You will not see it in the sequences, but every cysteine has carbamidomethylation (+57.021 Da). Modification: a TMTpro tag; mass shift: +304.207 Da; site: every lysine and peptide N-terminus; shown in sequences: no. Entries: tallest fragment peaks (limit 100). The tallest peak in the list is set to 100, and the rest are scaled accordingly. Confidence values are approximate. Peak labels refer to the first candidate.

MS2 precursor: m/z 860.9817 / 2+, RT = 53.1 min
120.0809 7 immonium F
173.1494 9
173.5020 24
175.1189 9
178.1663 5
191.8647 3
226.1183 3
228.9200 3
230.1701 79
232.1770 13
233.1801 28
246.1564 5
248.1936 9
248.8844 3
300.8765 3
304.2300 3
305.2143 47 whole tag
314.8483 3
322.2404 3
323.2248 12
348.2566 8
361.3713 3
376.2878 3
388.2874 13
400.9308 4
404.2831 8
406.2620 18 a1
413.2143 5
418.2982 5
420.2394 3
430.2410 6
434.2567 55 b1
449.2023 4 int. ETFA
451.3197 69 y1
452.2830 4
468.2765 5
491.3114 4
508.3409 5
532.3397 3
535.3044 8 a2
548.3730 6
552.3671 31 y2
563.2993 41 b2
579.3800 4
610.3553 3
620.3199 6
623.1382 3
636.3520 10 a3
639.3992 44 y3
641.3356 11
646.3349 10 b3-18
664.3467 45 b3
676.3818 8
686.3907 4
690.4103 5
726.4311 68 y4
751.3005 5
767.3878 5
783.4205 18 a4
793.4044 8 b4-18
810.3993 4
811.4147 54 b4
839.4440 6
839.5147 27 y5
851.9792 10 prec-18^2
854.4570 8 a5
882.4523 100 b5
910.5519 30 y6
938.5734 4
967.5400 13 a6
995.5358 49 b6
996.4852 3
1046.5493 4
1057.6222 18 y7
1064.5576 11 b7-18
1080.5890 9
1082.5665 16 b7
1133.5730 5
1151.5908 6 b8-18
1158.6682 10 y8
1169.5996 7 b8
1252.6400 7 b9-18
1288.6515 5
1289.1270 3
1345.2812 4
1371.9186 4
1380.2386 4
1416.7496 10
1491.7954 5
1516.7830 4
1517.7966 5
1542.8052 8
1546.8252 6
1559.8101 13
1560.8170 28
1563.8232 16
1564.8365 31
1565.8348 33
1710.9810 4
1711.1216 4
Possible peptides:
1. EETFALSSTK [0.99]
Mods: only the fixed ones; Intensity explained: 59%; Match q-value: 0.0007

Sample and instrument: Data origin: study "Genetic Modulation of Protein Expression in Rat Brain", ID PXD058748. The sample was taken from Rattus norvegicus. Sample details: material: whole brain. enzyme=trypsin. Which instrument and fragmentation? Orbitrap Fusion and HCD.